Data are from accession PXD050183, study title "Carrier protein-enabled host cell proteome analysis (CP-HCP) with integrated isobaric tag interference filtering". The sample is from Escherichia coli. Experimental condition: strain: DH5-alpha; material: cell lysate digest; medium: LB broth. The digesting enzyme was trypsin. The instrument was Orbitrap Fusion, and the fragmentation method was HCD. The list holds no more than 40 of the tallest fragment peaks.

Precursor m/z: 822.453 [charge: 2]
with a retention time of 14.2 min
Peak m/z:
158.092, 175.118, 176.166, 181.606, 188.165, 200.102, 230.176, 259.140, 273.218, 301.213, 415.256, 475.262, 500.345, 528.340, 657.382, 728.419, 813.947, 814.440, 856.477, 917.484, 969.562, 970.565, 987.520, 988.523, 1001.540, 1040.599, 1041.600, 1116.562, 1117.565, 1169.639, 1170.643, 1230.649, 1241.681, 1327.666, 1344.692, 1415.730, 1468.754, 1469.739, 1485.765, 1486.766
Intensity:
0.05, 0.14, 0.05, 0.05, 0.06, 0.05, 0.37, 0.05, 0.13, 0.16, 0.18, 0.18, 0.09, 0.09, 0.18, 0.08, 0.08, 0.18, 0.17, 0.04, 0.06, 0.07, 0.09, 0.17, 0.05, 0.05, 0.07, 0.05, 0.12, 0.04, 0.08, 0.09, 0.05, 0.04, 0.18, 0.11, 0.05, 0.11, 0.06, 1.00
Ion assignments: {"175.118": "y1 +R", "475.262": "y4 +AQT", "987.520": "y9", "1116.562": "y10 +E", "301.213": "b1 +[+229.1629]-A", "415.256": "b2 +N", "528.340": "b3 +L", "657.382": "b4 +E", "728.419": "b5 +A", "856.477": "b6 +Q", "969.562": "b7 +L", "1040.599": "b8 +A", "1169.639": "b9 +E", "158.092": "y1-17", "259.140": "y2-17", "273.218": "a1", "500.345": "a3", "813.947": "parent-17^2"}
Best candidate: [+229.1629]-ANLEAQLAEAQTR (0.99)
Mods: a TMT 6/10/11-plex tag on the N-terminus
Matched intensity: 38%
Cleavages seen: 10 of 12
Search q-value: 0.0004
Precursor neutral mass: 1642.891 Da